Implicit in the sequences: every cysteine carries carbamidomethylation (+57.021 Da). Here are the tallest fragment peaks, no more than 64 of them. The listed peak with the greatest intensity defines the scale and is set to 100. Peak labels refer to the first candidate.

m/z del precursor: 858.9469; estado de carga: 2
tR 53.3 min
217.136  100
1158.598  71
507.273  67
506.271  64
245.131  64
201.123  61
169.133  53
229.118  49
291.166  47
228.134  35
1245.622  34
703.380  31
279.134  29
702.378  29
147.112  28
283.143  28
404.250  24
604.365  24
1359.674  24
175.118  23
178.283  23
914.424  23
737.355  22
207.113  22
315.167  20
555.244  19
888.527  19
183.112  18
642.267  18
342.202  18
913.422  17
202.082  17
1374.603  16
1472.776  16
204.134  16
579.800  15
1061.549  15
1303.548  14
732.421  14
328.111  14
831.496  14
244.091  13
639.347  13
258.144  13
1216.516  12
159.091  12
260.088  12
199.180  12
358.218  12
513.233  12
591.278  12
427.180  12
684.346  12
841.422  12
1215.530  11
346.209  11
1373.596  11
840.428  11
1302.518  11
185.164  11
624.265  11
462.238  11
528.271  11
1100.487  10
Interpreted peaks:
| m/z | ion |
|---|---|
| 147.112 | y(1) |
| 204.134 | y(2) |
| 217.136 | a(2) |
| 245.131 | b(2) |
| 258.144 | int(ISG) |
| 291.166 | y(3) |
| 315.167 | int(LNS) |
| 328.111 | int(PDD) |
| 358.218 | b(3) |
| 404.250 | y(4) |
| 427.180 | int(PDDV) |
| 555.244 | int(PDDVQ) |
| 579.800 | y(11)^2 |
| 604.365 | y(6) |
| 732.421 | y(7) |
| 831.496 | y(8) |
| 1061.549 | y(10) |
| 1158.598 | y(11) |
| 1245.622 | y(12) |
| 1359.674 | y(13) |
| 1472.776 | y(14) |
What it could be:
1. IMLNSPDDVQSIISGK (confidence 0.99)
Molecular formula: C73H125N19O26S | Monoisotopic mass: 1715.8764 Da | Precursor mass error: +1.7 ppm | Cleavages seen: 12 of 15 | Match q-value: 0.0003

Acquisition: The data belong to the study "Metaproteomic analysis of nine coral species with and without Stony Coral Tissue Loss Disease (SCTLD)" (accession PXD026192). Recorded for this sample: organism: Dichocoenia stokesii; material: coral nubbin (tissue with skeleton). Proteins were proteolysed with trypsin. What were the spectra measured on? Orbitrap Fusion Lumos.